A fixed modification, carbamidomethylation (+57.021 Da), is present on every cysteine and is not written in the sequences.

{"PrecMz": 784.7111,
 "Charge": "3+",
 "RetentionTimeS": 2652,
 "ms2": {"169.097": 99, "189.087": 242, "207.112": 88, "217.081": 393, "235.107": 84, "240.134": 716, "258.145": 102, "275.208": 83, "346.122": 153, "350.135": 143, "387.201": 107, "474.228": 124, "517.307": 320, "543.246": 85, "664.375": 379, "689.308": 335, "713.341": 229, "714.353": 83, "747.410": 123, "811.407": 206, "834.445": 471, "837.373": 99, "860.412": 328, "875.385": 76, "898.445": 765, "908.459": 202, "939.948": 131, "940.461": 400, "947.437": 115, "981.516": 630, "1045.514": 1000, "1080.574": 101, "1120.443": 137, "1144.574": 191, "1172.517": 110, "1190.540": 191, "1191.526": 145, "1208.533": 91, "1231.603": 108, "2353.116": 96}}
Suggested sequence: SEEKPAAFSSSSVFSM(+15.99)FGGGAKK
Confidence: 0.99
Alternative assignments: n/a
Theoretical neutral mass: 2351.1104 Da
Matched intensity: 81%
Bond coverage: 14 of 22
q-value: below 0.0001
From protein: RanBD1 domain-containing protein (SMACR_01879, A0A8S8ZYP0)
Position in protein: 25-47
Residues whose order the peaks leave open: S1-E2, P5-A7, G18-A21
Fragment ions:
mz,ion
169.10,int PA
189.09,a2
207.11,int FS-CO
217.08,b2
235.11,int FS
240.13,int PAA
258.15,int EK
275.21,y2
346.12,b3
387.20,int PAAF
474.23,b9(2+)
517.31,y6
664.38,y7
713.34,b7
747.41,y8-CH4SO
811.41,y8
834.45,y9-CH4SO
860.41,b8
898.45,y9
939.95,y19(2+)
947.44,b9
981.52,y10-CH4SO
1045.51,y10
1080.57,y11-CH4SO
1144.57,y11
1190.54,b12-H2O
1191.53,b12-NH3
1208.53,b12
1231.60,y12

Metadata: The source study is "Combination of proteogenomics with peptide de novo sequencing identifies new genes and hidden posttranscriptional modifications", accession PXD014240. Species: Sordaria macrospora. Sample conditions: strain: R19027 (wild type); genotype: wild type; genome: PRJNA391581; material: mycelium; time: 7 days; medium: BMM liquid medium; method: trypsin digestion, pH 8. The peptides result from digestion with trypsin.